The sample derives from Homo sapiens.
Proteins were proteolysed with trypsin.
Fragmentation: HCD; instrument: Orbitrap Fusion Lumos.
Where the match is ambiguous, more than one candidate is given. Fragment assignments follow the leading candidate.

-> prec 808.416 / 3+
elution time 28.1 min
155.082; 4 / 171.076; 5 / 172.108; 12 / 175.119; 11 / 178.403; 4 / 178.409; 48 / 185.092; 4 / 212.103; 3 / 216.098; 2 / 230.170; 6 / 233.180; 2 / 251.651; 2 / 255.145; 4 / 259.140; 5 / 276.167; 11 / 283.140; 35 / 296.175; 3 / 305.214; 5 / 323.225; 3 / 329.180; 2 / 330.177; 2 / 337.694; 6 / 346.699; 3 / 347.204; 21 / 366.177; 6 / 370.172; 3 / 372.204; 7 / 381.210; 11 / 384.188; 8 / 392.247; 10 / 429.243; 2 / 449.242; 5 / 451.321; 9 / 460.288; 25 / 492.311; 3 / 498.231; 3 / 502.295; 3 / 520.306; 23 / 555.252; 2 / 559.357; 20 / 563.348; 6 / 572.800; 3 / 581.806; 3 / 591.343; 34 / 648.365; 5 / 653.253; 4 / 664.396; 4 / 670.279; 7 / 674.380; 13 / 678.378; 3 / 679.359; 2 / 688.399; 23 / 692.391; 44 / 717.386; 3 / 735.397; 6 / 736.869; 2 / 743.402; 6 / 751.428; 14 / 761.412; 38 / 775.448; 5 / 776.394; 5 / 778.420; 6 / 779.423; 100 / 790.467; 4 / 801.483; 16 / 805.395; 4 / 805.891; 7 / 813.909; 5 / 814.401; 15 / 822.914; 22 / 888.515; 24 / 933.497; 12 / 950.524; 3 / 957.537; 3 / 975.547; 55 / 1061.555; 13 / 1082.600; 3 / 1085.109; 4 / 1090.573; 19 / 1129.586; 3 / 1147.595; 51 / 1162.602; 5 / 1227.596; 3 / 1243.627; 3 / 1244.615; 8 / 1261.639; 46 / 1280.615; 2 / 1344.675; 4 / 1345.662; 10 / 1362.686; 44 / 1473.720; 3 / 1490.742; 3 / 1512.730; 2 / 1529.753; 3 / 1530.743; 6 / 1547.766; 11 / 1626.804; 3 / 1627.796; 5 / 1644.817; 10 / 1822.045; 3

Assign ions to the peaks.
y1 175.119
y2 276.167
y3 347.204
y4 460.288
y5 559.357
y6 688.399
y7 801.483
y8 888.515
y9 975.547
y10 1090.573
y11 1147.595
y12 1261.639
y13 1362.686
y14 1490.742
y15 1547.766
y16 1644.817
y16²⁺ 822.914
b1 392.247
b2 520.306
b3 591.343
b4 692.391
b5 779.423
b7 933.497
b8 1061.555
b9 1162.602
y2-NH3 259.140
y3-NH3 330.177
y9-H2O 957.537
y11-H2O 1129.586
y12-H2O 1243.627
y12-NH3 1244.615
y13-H2O 1344.675
y13-NH3 1345.662
y14-NH3 1473.720
y14-H2O²⁺ 736.869
y15-H2O 1529.753
y15-NH3 1530.743
y16-H2O 1626.804
y16-NH3 1627.796
y16-H2O²⁺ 813.909
y16-NH3²⁺ 814.401
b2-H2O 502.295
b4-H2O 674.380
b5-H2O 761.412
a2 492.311
a3 563.348
a4 664.396
a5 751.428
int. PG 155.082
int. SP 185.092
int. TN 216.098
int. PGQ 283.140
int. SPGQ 370.172
int. PGQT 384.188
int. PGQTN 498.231
int. PGQTNG 555.252
tag ion 305.214

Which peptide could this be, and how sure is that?
[TMTpro]-SQATSPGQTNGDSSLEVLATR
Estimated probability: 99%